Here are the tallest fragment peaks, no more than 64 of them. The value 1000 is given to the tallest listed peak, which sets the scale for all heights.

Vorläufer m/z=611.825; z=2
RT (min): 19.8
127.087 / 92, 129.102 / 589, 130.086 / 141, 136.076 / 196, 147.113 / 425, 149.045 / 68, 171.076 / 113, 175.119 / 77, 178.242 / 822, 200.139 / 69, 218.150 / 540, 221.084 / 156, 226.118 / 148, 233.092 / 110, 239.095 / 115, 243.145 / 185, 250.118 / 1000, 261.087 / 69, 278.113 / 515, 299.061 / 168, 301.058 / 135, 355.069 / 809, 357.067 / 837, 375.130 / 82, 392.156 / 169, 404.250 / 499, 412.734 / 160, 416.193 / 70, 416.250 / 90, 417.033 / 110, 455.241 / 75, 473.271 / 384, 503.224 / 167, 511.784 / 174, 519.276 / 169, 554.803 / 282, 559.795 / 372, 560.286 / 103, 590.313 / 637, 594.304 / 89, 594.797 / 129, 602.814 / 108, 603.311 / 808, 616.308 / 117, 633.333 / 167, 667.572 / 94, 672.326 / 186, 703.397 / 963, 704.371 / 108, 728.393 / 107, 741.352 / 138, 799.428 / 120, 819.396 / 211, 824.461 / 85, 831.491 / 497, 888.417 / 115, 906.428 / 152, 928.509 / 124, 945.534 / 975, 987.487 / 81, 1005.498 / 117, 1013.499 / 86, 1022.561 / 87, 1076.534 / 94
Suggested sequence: NYNKLADSVAK, 0.99
Mods: none; Organism: Homo sapiens; Measured neutral mass: 1221.635 Da; Order not fixed by the main ion series: none
Peak identities: {"129.10": "y1-H2O", "130.09": "y1-NH3", "136.08": "Y immonium", "147.11": "y1", "200.14": "y2-H2O", "218.15": "y2", "243.15": "internal-NK", "250.12": "a2", "261.09": "b2-NH3", "278.11": "b2", "375.13": "b3-NH3", "392.16": "b3", "404.25": "y4", "416.25": "y8 2+", "473.27": "y9 2+", "503.22": "b4-NH3", "519.28": "y5", "554.80": "y10 2+", "590.31": "y6", "602.81": "prec-H2O 2+", "603.31": "prec-NH3 2+", "616.31": "b5-NH3", "633.33": "b5", "703.40": "y7", "704.37": "b6", "819.40": "b7", "831.49": "y8", "888.42": "b8-H2O", "906.43": "b8", "928.51": "y9-NH3", "945.53": "y9", "987.49": "b9-H2O", "1005.50": "b9", "1076.53": "b10"}

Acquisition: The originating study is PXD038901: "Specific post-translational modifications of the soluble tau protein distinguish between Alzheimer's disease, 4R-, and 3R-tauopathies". The sample material stems from Homo sapiens. Experimental condition: material: post mortem brain cortex. Digestion: trypsin. Acquisition: HCD on Orbitrap Fusion Lumos.